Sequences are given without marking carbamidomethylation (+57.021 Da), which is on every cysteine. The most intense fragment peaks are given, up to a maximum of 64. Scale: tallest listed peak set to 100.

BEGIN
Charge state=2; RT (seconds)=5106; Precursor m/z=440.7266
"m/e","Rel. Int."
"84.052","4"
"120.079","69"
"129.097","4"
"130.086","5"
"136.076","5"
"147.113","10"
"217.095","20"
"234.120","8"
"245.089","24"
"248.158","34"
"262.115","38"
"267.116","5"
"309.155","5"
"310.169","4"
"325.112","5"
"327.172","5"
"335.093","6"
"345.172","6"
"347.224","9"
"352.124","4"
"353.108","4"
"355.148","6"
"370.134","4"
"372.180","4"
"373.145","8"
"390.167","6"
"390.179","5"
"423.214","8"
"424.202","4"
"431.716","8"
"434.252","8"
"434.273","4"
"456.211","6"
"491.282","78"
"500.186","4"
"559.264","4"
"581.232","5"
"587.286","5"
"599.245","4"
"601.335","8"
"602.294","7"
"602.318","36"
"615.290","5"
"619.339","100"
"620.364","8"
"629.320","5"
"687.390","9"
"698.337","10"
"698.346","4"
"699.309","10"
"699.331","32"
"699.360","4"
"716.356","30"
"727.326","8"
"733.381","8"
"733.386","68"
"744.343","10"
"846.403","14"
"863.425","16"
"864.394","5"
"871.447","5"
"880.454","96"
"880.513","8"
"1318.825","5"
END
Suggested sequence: FNQGSVTK
Certainty: 99%
Alternatives: n/a
Precursor mass error: -7.2 ppm
Explained intensity: 67%
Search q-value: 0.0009
From protein: HNH endonuclease (F7218_02105, A0A7K1NZ65)
Protein's organism: Helicobacter pylori
Precursor neutral mass: 879.439 Da
Matched peaks:
147.113	y(1)+
248.158	y(2)+
347.224	y(3)+
491.282	y(5)+
619.339	y(6)+
310.169	y(6)++
733.386	y(7)+
262.115	b(2)+
390.179	b(3)+
130.086	y(1)-NH3+
601.335	y(6)-H2O+
602.318	y(6)-NH3+
716.356	y(7)-NH3+
245.089	b(2)-NH3+
373.145	b(3)-NH3+
615.290	b(6)-H2O+
234.120	a(2)+
431.716	precursor-H2O++
880.454	precursor+
120.079	immonium F

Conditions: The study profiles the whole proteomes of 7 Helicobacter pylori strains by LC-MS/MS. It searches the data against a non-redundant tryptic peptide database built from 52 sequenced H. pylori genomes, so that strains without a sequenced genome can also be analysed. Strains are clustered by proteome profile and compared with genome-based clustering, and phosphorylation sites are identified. Conditions of this sample: organism: Helicobacter pylori. Cleaved with trypsin.